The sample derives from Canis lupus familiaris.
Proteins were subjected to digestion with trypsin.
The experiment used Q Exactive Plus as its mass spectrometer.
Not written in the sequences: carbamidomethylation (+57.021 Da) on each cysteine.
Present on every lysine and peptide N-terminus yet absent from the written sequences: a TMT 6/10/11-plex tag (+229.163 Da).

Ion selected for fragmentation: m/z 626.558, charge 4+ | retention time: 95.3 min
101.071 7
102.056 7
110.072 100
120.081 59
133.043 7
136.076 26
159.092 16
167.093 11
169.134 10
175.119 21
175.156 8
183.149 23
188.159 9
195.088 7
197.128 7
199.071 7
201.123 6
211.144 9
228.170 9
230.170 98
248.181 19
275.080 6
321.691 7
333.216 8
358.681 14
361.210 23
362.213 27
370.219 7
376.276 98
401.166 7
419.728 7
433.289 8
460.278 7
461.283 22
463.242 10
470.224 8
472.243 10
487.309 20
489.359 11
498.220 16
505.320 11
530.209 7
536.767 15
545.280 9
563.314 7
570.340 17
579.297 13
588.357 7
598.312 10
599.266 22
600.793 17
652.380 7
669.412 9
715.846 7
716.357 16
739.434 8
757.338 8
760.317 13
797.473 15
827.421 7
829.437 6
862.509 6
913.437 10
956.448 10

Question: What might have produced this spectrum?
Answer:
#1 DSFHLNEQFTVPVDMMHAR (confident, 99%)

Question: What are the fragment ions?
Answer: 175.119 is y1, 760.317 is y6, 956.448 is y8, 579.297 is b3, 716.357 is b4, 358.681 is b4(2+), 829.437 is b5, 472.243 is b6(2+), 536.767 is b7(2+), 600.793 is b8(2+), 463.242 is b6-H2O(2+), 715.846 is b10-H2O(2+), 101.071 is imm. Q, 102.056 is imm. E, 110.072 is imm. H, 120.081 is imm. F, 230.170 is intact tag

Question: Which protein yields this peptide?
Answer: Serpin family F member 2 (SERPINF2, A0A8I3P3Z6), residues 317 to 335 (other genes whose proteins hold it: 2).

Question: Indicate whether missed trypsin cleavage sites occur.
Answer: No.

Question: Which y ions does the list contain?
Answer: y1, y6 and y8.